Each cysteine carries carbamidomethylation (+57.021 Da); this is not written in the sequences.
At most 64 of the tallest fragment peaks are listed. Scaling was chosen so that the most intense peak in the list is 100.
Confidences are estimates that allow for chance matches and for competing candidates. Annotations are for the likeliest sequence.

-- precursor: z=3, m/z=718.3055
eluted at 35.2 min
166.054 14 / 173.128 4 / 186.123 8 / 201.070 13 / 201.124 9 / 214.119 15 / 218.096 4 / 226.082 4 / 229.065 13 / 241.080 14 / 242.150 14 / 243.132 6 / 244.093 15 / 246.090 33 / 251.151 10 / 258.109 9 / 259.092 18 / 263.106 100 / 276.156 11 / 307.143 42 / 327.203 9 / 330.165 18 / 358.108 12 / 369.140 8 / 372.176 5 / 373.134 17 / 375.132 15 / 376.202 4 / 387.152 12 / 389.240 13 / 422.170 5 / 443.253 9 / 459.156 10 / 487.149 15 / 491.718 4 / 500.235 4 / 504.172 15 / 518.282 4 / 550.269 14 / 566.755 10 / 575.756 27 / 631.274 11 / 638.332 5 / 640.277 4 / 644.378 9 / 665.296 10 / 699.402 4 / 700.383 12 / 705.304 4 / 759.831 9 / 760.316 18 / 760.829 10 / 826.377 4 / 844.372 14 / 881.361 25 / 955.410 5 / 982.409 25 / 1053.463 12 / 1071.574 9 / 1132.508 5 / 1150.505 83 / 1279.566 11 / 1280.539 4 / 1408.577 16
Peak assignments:
mz,ion
307.143,y2 +CK
422.170,y3 +D
550.269,y4 +K
665.296,y5 +D
881.361,y7 +SE
982.409,y8 +T
491.718,y8++
1053.463,y9 +A
1150.505,y10 +P
575.756,y10++
1279.566,y11 +E
640.277,y11++
1408.577,y12 +E
246.090,b2 +MN
375.132,b3 +E
504.172,b4 +E
1132.508,y10-H2O
566.755,y10-H2O++
631.274,y11-H2O++
759.831,y13-H2O++
760.316,y13-NH3++
229.065,b2-NH3
358.108,b3-NH3
487.149,b4-NH3
218.096,a2
226.082,internal NE-H2O
241.080,internal EE-H2O
242.150,internal IQ
243.132,internal EI
244.093,internal NE
258.109,internal QE
259.092,internal EE
369.140,internal QEE-H2O
372.176,internal EEI
373.134,internal NEE
387.152,internal QEE
500.235,internal EEIQ
Sequence: MNEEIQEEPATSEDKDCK
How sure: 99%
Other possibilities: none close
Mods: only the fixed ones
Formula: C85H137N23O38S2
Monoisotopic mass: 2151.8936 Da
Mass error: +0.5 ppm
Explained intensity: 63%
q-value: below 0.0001
From protein: Ankyrin-2 (Ank2, Q8C8R3)
Order taken from the database: M1-N2, I5-Q6, S12-E13, C17-K18

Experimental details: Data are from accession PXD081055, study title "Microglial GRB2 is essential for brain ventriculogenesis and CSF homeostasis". Material from Mus musculus was analysed. The sample: material: whole brain; genotype: wild type (Grb2 fl/fl control). The protease here was trypsin. Acquisition details: instrument Q Exactive Plus, fragmentation HCD.